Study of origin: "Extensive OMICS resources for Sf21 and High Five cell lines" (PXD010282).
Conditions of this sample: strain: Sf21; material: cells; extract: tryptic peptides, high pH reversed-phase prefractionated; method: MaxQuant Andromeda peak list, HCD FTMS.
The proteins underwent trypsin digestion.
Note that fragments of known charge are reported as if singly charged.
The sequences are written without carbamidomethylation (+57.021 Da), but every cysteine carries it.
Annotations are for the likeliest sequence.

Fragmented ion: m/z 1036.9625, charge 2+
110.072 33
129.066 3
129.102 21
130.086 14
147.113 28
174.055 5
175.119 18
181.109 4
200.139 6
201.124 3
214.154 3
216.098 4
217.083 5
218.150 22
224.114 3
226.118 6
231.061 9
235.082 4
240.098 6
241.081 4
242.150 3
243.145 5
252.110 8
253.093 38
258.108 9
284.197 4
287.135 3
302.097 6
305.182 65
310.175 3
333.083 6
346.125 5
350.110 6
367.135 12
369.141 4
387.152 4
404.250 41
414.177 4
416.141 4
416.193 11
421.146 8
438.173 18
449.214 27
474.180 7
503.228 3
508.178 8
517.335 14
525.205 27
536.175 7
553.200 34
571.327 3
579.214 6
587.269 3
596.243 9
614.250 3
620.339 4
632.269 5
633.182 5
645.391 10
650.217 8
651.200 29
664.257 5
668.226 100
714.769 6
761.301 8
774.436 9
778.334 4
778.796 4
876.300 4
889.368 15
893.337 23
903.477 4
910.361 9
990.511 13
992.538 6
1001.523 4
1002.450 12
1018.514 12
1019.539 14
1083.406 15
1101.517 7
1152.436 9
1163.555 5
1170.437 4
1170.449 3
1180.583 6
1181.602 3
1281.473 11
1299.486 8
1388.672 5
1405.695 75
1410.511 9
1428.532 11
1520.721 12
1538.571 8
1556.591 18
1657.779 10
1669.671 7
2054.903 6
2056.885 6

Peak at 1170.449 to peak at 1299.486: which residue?
The spacing comes out at 129.037. That corresponds to glutamate (E), residue mass 129.043.

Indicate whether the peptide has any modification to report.
Yes, oxidation to kynurenine on W9.

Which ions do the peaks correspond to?
147.113  y1 +K
218.150  y2 +A
305.182  y3 +S
404.250  y4 +V
517.335  y5 +I
645.391  y6 +Q
774.436  y7 +E
903.477  y8 +E
990.511  y9 +S
1180.583  y10 +W(kyn)
1405.695  y12 +PQ
1520.721  y13 +D
1657.779  y14 +H
231.061  b2 +DD
302.097  b3 +A
416.141  b4 +N
553.200  b5 +H
668.226  b6 +D
893.337  b8 +PQ
1083.406  b9 +W(kyn)
1170.449  b10 +S
1299.486  b11 +E
1428.532  b12 +E
714.769  b12^2
1556.591  b13 +Q
778.796  b13^2
1669.671  b14 +I
129.102  y1-H2O
130.086  y1-NH3
200.139  y2-H2O
201.124  y2-NH3
1163.555  y10-NH3
1388.672  y12-NH3
536.175  b5-NH3
650.217  b6-H2O
651.200  b6-NH3
1152.436  b10-H2O
1281.473  b11-H2O
1410.511  b12-H2O
1538.571  b13-H2O
525.205  a5
214.154  internal QI-CO
217.083  internal SE
224.114  internal NH-CO
226.118  internal PQ
240.098  internal EQ-H2O
242.150  internal QI
252.110  internal NH
253.093  internal HD
258.108  internal EQ
346.125  internal SEE
367.135  internal NHD
369.141  internal EEQ-H2O
387.152  internal EEQ
416.193  internal PQW(kyn)
438.173  internal DANH
474.180  internal SEEQ
503.228  internal PQW(kyn)S
632.269  internal PQW(kyn)SE
110.072  immonium H

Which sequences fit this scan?
  DDANHDPQW(kyn)SEEQIVSAK [90%]

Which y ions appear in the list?
y1, y2, y3, y4, y5, y6, y7, y8, y9, y10, y12, y13 and y14.

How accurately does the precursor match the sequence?
theoretical_mz=1036.9614; error=+1.0 ppm.

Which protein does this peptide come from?
SFRICE_003980 (SFRICE_003980, A0A2H1WCU2, Spodoptera frugiperda), residues 199 to 216; number of other genes with the same peptide: 1.